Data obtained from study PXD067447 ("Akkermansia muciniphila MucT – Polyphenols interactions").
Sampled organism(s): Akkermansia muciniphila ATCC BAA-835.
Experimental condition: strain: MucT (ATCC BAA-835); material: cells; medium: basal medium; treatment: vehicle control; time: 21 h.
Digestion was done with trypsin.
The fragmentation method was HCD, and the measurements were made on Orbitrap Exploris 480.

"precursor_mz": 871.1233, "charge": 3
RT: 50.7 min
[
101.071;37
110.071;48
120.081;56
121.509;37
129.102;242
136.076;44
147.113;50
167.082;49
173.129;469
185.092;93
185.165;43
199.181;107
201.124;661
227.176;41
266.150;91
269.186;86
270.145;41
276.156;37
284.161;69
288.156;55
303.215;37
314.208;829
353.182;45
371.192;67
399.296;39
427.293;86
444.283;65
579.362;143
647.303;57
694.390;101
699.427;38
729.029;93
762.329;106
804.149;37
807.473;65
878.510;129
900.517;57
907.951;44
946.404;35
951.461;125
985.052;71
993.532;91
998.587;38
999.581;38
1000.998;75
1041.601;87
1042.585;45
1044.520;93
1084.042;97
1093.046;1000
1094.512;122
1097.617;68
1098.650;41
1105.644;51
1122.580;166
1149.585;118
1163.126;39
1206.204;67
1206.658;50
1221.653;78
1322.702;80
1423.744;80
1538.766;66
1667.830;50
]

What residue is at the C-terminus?
K, lysine.

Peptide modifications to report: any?
No, nothing to report.

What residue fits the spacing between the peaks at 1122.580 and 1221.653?
The spacing comes out at 99.073. That corresponds to valine (V), residue mass 99.068.

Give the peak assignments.
y1 at 147.113, y2 at 303.215, y4 at 579.362, y5 at 694.390, y6 at 807.473, y7 at 878.510, y8 at 993.532, y9 at 1122.580, y10 at 1221.653, y11 at 1322.702, y12 at 1423.744, y13 at 1538.766, y14 at 1667.830, y15++ at 907.951, y16++ at 951.461, y17++ at 1000.998, y18++ at 1044.520, y19++ at 1093.046, y20++ at 1149.585, b2 at 201.124, b3 at 314.208, b4 at 427.293, y1-H2O at 129.102, y19-H2O++ at 1084.042, a2 at 173.129, a4 at 399.296, PS-H2O internal at 167.082, PS internal at 185.092, II-CO internal at 199.181, II internal at 227.176, PSV-H2O internal at 266.150, PSV internal at 284.161, PSVS internal at 371.192, PSVSFE internal at 647.303, imm. F at 120.081, imm. Y at 136.076

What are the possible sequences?
SIIIPSVSFEDTTVEDAIDYLRK (prob. 0.99)

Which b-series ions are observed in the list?
b2, b3 and b4.